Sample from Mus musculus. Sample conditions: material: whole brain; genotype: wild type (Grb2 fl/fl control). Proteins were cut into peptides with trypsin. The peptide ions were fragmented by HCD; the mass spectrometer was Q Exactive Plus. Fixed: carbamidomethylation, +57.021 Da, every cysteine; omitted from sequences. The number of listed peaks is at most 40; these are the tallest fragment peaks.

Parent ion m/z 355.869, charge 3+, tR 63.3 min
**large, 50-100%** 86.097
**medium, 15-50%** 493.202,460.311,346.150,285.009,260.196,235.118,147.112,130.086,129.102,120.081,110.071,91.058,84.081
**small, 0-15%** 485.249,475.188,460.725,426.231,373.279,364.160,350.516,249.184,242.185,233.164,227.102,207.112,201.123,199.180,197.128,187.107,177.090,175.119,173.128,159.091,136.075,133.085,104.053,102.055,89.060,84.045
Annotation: y1 +K = 147.112, y2 +L = 260.196, y3 +L = 373.279, y4 +S = 460.311, b2 +HP = 235.118, b3 +E = 364.160, b4 +E = 493.202, y1-H2O = 129.102, y1-NH3 = 130.086, y2-H2O = 242.185, b3-H2O = 346.150, b4-H2O = 475.188, int LS-CO = 173.128, int LS = 201.123, int PE = 227.102, imm E-H2O = 84.045, imm K-NH3 = 84.081, imm L/I = 86.097, imm E = 102.055, imm H = 110.071
Possible sequences:
1) HPEELSLLK (99%)
Mods: none | Calculated mass: 1064.5866 Da | Share of listed intensity explained: 71% | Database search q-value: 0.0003 | Taxon: Mus musculus | Residues whose order the peaks leave open: H1-P2